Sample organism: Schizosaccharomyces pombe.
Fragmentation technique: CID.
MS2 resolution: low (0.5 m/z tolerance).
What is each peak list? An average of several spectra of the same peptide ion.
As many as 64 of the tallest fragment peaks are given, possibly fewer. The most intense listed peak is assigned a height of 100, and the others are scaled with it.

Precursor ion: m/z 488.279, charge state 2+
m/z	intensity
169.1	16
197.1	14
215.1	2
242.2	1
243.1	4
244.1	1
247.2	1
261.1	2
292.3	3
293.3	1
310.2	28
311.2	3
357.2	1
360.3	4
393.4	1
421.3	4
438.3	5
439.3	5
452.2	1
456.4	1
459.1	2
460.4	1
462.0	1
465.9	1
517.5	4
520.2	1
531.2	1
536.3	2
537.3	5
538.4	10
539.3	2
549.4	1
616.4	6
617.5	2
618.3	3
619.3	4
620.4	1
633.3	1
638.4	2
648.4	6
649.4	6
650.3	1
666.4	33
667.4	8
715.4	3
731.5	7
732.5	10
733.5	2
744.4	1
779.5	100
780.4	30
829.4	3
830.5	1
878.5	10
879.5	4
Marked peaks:
  779.5 y6+
  666.4 y5+
  780.4 y6+ 13C
  310.2 y2+ or b3+
  169.1 a2+
  197.1 b2+
  878.5 y7+
  538.4 y4+
  667.4 y5+ 13C
  438.3 b4+
  537.3 b5+
  879.5 y7+ 13C
  829.4 b7+
  539.3 y4+ 13C
  830.5 b7+ 13C
Call: PVLQVEYK
Assignment confidence: very strong
Mods: none | Chemical formula: C46H74N10O13 | Bonds covered: 6 of 7 | Source protein: Probable heat shock protein ssa2 (ssa2, O59855) | Order not fixed by the main ion series: E6-Y7